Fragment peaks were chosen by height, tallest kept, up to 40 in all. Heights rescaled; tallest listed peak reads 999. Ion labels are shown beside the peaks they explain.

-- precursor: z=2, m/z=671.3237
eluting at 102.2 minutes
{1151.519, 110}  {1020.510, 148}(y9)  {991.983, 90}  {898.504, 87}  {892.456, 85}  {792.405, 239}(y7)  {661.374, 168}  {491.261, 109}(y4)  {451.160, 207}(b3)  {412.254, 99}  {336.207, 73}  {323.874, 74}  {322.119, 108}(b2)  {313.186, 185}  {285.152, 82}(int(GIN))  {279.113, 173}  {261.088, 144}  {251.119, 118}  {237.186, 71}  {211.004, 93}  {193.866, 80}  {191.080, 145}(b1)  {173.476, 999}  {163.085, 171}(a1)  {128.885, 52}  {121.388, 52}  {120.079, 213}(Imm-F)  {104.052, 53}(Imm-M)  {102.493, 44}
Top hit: [+43.0058]-FMEVMGINMVK
Confidence in the match: fairly confident
Mods: carbamylation on the N-terminus
Calculated monoisotopic mass: 1340.6291 Da
Matched intensity: 35%
Backbone bonds with an ion: 5 of 10
Measured neutral mass: 1340.633 Da

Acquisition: Sample from Labeo rohita. Sample details: material: intestine tissue; treatment: vehicle (PBS injection); time: 48 hours post infection. Enzymatic digestion was performed using trypsin. Instrument = Orbitrap Fusion; fragmentation = HCD.